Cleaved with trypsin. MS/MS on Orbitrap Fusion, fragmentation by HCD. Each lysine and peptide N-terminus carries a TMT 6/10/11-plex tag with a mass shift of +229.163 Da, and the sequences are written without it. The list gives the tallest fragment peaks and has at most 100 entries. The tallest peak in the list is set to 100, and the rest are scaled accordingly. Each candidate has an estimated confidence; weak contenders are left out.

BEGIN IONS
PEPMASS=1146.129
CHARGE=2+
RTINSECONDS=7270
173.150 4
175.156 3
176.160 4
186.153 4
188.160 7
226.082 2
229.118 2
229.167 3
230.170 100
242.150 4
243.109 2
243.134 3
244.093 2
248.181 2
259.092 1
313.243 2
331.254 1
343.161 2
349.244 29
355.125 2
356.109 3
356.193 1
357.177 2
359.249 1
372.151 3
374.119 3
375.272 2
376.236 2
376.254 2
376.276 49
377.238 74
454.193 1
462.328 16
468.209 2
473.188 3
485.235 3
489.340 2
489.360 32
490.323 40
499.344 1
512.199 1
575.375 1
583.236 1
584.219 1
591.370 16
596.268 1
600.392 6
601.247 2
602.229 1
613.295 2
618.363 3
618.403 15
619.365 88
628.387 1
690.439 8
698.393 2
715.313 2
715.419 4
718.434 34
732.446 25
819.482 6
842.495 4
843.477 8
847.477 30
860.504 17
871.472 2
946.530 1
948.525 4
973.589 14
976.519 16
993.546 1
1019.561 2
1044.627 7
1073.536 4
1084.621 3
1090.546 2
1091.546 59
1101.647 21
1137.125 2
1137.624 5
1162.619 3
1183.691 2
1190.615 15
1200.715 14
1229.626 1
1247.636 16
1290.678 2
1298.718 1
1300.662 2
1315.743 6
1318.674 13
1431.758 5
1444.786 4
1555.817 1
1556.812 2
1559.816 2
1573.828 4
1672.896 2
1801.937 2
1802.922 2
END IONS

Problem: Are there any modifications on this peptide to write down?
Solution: No modification to report.

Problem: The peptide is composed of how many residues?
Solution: Peptide length = 16 residues.

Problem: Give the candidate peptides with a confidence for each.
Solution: FIEVEEDVGALQNELK
Confidence: 0.99

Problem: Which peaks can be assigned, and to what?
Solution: 376.28 = y_1, 489.36 = y_2, 618.40 = y_3, 732.45 = y_4, 860.50 = y_5, 973.59 = y_6, 1044.63 = y_7, 1101.65 = y_8, 1200.72 = y_9, 1315.74 = y_10, 1444.79 = y_11, 1573.83 = y_12, 1672.90 = y_13, 1801.94 = y_14, 377.24 = b_1, 490.32 = b_2, 619.37 = b_3, 718.43 = b_4, 847.48 = b_5, 976.52 = b_6, 1091.55 = b_7, 1190.62 = b_8, 1247.64 = b_9, 1318.67 = b_10, 1431.76 = b_11, 1559.82 = b_12, 359.25 = y_1-NH3, 600.39 = y_3-H2O, 715.42 = y_4-NH3, 842.50 = y_5-H2O, 843.48 = y_5-NH3, 1084.62 = y_8-NH3, 1183.69 = y_9-NH3, 1298.72 = y_10-NH3, 1555.82 = y_12-H2O, 1556.81 = y_12-NH3, 1073.54 = b_7-H2O, 1229.63 = b_9-H2O, 1300.66 = b_10-H2O, 349.24 = a_1, 462.33 = a_2, 591.37 = a_3, 690.44 = a_4, 819.48 = a_5, 948.53 = a_6, 1162.62 = a_8, 1290.68 = a_10, 1137.13 = parent-H2O++, 1137.62 = parent-NH3++, 226.08 = int NE-H2O, 229.12 = int EV, 242.15 = int LQ, 243.11 = int QN, 243.13 = int IE, 244.09 = int NE, 259.09 = int EE, 343.16 = int DVGA, 356.11 = int EED-H2O, 356.19 = int LQN, 357.18 = int NEL, 372.15 = int QNE, 374.12 = int EED, 473.19 = int VEED, 485.24 = int LQNE, 230.17 = cleaved tag

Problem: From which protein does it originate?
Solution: RH03361p (TpnC4, Q8SZM6), residues 77 to 92.

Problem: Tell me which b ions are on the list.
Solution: b1, b2, b3, b4, b5, b6, b7, b8, b9, b10, b11 and b12.

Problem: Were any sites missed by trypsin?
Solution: Missed sites: 0.